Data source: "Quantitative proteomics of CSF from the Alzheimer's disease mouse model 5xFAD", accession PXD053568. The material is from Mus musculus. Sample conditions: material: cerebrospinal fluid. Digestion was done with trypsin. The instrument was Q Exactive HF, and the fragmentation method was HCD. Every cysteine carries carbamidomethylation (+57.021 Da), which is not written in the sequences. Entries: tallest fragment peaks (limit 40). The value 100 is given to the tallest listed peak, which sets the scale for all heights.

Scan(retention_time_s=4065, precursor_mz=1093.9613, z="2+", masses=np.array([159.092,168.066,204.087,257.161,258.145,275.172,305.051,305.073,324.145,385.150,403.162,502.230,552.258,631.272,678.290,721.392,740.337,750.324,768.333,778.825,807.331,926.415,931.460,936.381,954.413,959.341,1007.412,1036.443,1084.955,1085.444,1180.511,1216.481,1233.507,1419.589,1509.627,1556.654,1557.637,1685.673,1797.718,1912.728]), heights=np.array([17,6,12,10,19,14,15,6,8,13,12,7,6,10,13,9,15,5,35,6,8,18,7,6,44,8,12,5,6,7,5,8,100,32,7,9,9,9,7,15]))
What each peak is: 275.172 y2 +QK; 678.290 y5 +CQD; 807.331 y6 +E; 936.381 y7 +E; 1007.412 y8 +A; 1233.507 y10 +PE; 1419.589 y11 +W; 1556.654 y12 +H; 778.825 y12²⁺; 1685.673 y13 +E; 1036.443 y16²⁺ +TWV; 403.162 b3 +DTW; 502.230 b4 +V; 631.272 b5 +E; 768.333 b6 +H; 954.413 b7 +W; 1180.511 b9 +PE; 1509.627 b12 +AEE; 1797.718 b14 +CQ; 1912.728 b15 +D; 257.161 y2-H2O; 258.145 y2-NH3; 1216.481 y10-NH3; 385.150 b3-H2O; 750.324 b6-H2O; 740.337 a6; 926.415 a7; 1084.955 precursor-H2O²⁺; 1085.444 precursor-NH3²⁺; 324.145 int. HW; 552.258 int. WVEH; 159.092 Imm-W
Plausible peptides:
1. DTWVEHWPEAEECQDQK [almost certain, 99%]
PTMs: only the fixed ones
Calculated mass: 2185.9011 Da
Matched intensity: 87%
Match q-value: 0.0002
Taxon: Mus musculus
Neutral mass: 2185.908 Da